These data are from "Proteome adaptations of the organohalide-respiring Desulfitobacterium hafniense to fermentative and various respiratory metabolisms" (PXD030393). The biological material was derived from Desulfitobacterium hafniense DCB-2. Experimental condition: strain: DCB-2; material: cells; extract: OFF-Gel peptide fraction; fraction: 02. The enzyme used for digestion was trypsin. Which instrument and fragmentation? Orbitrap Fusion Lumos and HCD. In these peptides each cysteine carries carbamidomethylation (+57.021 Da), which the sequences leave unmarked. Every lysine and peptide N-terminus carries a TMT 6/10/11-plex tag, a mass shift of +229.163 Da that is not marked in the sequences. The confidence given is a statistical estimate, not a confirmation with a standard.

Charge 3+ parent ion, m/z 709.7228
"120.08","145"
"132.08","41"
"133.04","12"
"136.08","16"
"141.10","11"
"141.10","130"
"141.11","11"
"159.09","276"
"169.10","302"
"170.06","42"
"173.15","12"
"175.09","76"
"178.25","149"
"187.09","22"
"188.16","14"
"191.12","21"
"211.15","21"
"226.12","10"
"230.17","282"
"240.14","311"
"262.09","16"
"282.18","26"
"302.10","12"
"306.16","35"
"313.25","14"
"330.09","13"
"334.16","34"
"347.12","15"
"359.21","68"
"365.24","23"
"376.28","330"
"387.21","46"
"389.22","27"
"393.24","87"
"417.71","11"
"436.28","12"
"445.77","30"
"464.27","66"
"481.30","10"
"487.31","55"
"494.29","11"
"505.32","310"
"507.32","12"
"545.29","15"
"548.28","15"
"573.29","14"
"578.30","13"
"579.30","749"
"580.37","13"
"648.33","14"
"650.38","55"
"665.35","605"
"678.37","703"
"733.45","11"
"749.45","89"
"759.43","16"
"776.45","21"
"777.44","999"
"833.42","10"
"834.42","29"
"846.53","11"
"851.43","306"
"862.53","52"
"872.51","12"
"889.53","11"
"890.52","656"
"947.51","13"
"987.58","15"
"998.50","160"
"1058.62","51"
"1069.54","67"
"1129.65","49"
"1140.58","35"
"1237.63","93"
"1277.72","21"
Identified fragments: {"y1+ +K": 376.28, "y2+ +E": 505.32, "y3+ +C": 665.35, "y4+ +W": 851.43, "y5+ +F": 998.50, "y6+ +A": 1069.54, "y7+ +A": 1140.58, "y8+ +P": 1237.63, "b1+ +Y": 393.24, "b2+ +A": 464.27, "b3+ +D": 579.30, "b4+ +V": 678.37, "b5+ +V": 777.44, "b6+ +L": 890.52, "b7+ +P": 987.58, "b8+ +A": 1058.62, "b9+ +A": 1129.65, "y2-H2O+": 487.31, "y3-NH3+": 648.33, "y4-H2O+": 833.42, "y4-NH3++": 417.71, "b5-H2O+": 759.43, "b6-H2O+": 872.51, "a1+": 365.24, "a2+": 436.28, "a4+": 650.38, "a5+": 749.45, "a6+": 862.53, "int PA-CO": 141.10, "int PA": 169.10, "int LP": 211.15, "int PAA": 240.14, "int LPA": 282.18, "int FW-CO": 306.16, "int FW": 334.16, "int WC": 347.12, "int PAAF": 387.21, "int PAAFW": 573.29, "F immonium": 120.08, "C(cam) immonium": 133.04, "Y immonium": 136.08, "W immonium": 159.09, "intact tag": 230.17}
Sequence: YADVVLPAAFWCEK 99%
Modifications: only the fixed ones
Formula: C95[13C]8H153N19[15N]2O25S
Calculated mass: 2126.1276 Da
Precursor mass error: +8.9 ppm
Share of listed intensity explained: 90%
Cleavages seen: 13 of 13
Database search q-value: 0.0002
Protein match: Nitrate reductase (napA, B8G227)
Organism: Desulfitobacterium hafniense
Residues whose order the peaks leave open: none